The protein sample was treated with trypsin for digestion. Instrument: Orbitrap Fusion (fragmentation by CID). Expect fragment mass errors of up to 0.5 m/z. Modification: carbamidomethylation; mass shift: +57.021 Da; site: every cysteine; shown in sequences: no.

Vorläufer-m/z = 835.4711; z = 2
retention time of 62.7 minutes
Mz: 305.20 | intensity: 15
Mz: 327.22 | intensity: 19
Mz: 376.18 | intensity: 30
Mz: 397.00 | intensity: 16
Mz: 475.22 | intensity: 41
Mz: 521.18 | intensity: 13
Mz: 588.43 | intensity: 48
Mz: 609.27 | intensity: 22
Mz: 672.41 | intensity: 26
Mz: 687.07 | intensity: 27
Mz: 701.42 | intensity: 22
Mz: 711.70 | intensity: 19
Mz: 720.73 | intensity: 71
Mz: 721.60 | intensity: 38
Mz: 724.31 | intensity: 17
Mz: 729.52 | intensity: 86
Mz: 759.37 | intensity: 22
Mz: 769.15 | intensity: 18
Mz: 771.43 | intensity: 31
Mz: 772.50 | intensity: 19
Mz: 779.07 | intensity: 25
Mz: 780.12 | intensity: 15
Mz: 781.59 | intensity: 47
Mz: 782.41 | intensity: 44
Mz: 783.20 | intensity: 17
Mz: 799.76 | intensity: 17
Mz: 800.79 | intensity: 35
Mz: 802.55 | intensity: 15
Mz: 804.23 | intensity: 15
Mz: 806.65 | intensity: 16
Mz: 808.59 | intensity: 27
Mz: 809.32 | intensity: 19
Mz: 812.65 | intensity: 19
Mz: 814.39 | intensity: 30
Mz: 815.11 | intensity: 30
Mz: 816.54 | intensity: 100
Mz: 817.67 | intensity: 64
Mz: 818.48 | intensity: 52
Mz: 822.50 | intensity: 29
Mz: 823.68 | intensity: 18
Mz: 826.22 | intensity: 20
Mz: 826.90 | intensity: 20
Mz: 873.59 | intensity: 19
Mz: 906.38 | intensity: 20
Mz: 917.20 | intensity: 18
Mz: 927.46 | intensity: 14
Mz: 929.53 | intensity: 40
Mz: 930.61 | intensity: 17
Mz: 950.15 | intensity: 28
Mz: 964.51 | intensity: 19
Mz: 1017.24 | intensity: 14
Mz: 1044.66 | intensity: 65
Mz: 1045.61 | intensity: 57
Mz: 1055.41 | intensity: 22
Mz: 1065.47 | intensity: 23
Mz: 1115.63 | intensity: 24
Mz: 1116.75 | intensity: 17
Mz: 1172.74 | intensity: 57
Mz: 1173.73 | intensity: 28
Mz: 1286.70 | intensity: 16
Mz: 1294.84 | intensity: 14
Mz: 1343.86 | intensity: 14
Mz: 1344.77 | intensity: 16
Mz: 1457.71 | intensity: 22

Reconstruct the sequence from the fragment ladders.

The precursor ion (m/z 835.4711, charge 2+) has a neutral mass of 1668.928 Da.

y ladder, read from the C-terminal end, beginning with water plus a proton (19.018):
y? 305.20: +286.18 = a gap (residues unknown)
y? 376.18: +70.98 = A
y? 475.22: +99.04 = V
y? 588.43: +113.21 = L/I
y? 701.42: +112.99 = L/I
y? 816.54: +115.12 = D
y? 929.53: +112.99 = L/I
y? 1044.66: +115.13 = D
y? 1115.63: +70.97 = A
y? 1172.74: +57.11 = G
y? 1286.70: +113.96 = N
y? 1343.86: +57.16 = G
y? 1457.71: +113.85 = N
End of the y ladder to MH+: 212.22 = tentatively D + P, or L/I + V, order unknown

b series read N-terminus first; origin at a proton (1.007):
b? 327.22: +326.21 = maybe Y + Y
b? 1294.84: +967.62 = a gap (residues unknown)

These steps get as far as <gap 212.22>NGNGADLDLLVA<gap 286.18>, leaving the gaps open. Leu and Ile weigh the same, so both are written L.

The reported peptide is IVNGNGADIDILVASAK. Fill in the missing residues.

The gap of 212.22 is IV, calculated 212.152.
The gap of 286.18 is SAK, calculated 286.164.
The whole peptide comes to 1668.905 Da, against 1668.928 measured.

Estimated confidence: 99%
Fragment assignments: y3 (305.20), y4 (376.18), y5 (475.22), y6 (588.43), y7 (701.42), y8 (816.54), y9 (929.53), y10 (1044.66), y11 (1115.63), y12 (1172.74), y13 (1286.70), y14 (1343.86), y14(2+) (672.41), y15 (1457.71), y15(2+) (729.52), y16(2+) (779.07), b3 (327.22), b13 (1294.84), b7-17 (609.27), b8-17 (724.31), y8+i (817.67), y9+i (930.61), y11+i (1116.75), y12+i (1173.73)